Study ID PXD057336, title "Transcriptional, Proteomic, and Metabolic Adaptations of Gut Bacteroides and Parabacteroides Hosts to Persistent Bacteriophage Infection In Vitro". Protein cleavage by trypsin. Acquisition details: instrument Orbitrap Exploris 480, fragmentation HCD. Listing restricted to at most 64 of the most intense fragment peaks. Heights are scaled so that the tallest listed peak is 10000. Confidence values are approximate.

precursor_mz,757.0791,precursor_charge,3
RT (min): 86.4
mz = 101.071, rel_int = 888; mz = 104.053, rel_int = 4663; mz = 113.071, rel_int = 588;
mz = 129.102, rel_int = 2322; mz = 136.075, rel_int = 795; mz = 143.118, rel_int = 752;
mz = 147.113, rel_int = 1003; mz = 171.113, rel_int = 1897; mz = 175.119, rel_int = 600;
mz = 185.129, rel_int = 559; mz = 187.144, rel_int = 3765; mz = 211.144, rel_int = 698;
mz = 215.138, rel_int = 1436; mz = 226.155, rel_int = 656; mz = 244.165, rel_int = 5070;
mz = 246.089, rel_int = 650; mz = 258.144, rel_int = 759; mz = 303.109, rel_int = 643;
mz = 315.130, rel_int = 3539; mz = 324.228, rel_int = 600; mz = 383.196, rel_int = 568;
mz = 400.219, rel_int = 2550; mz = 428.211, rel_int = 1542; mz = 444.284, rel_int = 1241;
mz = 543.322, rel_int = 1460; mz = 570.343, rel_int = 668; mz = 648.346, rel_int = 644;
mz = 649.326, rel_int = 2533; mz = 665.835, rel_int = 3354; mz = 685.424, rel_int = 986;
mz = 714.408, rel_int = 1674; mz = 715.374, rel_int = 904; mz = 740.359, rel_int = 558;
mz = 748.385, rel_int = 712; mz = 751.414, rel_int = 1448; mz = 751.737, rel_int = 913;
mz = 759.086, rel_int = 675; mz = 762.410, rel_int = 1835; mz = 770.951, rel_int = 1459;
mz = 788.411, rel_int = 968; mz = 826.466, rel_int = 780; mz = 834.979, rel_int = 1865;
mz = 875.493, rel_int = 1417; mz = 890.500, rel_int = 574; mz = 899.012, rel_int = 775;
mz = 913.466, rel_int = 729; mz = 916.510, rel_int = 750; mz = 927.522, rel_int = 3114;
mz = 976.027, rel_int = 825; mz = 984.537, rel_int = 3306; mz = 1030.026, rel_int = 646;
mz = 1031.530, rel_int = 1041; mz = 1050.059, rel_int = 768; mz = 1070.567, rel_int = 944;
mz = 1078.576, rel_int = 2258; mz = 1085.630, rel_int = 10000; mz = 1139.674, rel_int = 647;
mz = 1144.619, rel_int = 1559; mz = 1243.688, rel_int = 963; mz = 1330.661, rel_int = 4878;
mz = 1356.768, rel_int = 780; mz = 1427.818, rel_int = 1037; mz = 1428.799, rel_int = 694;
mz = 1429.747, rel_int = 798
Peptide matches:
1. LGMNGQQIALVLDKQTDSLPK (firm)
Modified residues: none | Elemental formula: C98H169N27O32S | Precursor error: +0.3 ppm | Explained intensity: 46% | Bond coverage: 17 of 20 | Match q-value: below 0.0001 | Observed mass: 2268.215 Da
Ions assigned: 101.071: immonium Q | 104.053: immonium M | 129.102: y1-H2O | 143.118: a2 | 147.113: y1 | 171.113: b2 | 185.129: internal-IA | 211.144: internal-LP | 226.155: y2-H2O | 244.165: y2 | 246.089: internal-MN | 303.109: internal-GMN | 444.284: y4 | 714.408: y13 2+ | 770.951: y14 2+ | 788.411: y7 | 826.466: y15-NH3 2+ | 834.979: y15 2+ | 890.500: y16-NH3 2+ | 899.012: y16 2+ | 913.466: b9 | 916.510: y8 | 927.522: y17 2+ | 976.027: y18-NH3 2+ | 984.537: y18 2+ | 1031.530: y9 | 1050.059: y19 2+ | 1078.576: y20 2+ | 1144.619: y10 | 1243.688: y11 | 1356.768: y12 | 1427.818: y13
Likely also present: AGADIPLLIGGATTSR/2 at m/z 756.92, with 175.119: y1 | 315.130: b4 | 428.211: b5 | 649.326: y7 | 762.410: y8 | 875.493: y9 | 1085.630: y11